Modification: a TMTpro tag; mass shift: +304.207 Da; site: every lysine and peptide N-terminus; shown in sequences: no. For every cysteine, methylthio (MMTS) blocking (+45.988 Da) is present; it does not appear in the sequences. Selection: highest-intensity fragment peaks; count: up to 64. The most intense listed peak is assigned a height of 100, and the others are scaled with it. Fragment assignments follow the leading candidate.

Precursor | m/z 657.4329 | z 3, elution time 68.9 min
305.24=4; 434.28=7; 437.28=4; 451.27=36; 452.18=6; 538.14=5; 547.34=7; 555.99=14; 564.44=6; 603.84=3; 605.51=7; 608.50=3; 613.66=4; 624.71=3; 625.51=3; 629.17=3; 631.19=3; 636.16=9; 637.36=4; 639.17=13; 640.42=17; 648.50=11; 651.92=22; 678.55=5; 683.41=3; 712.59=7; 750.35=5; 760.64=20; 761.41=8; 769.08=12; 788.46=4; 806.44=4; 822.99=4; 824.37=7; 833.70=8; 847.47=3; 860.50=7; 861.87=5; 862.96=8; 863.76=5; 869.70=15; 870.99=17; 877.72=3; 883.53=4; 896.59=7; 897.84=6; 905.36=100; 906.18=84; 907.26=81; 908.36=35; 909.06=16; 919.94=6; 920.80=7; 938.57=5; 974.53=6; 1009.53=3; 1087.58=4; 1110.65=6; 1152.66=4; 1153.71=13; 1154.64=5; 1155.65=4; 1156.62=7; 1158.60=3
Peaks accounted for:
| m/z | ion |
|---|---|
| 451.27 | y1 |
| 452.18 | y1 13C |
| 547.34 | b2 |
| 555.99 | y4^2+ |
| 605.51 | y5^2+ |
| 648.50 | b3 |
| 712.59 | y7^2+ |
| 760.64 | b8^2+ |
| 769.08 | y8^2+ |
| 860.50 | b5 |
| 883.53 | y2 |
| 974.53 | b6 |
| 1087.58 | b7 |
| 1110.65 | y4 |
Best candidate: EITLVNLKK [almost certain, 99%]
Modified residues: only the fixed ones
Calculated monoisotopic mass: 1969.2757 Da
Intensity explained: 19%
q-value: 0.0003
Measured neutral mass: 1969.277 Da
Order taken from the database: none

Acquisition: The biological material was derived from Homo sapiens. Recorded for this sample: strain: neuroblastoma cell line expressing inducible ALK-BirA*; material: cells; extract: streptavidin pull-down of biotinylated proteins. Protease for the digest: trypsin. Tandem mass spectra were obtained on Orbitrap Fusion Lumos by means of CID fragmentation. Fragments were measured at unit resolution, so match them within 0.5 m/z.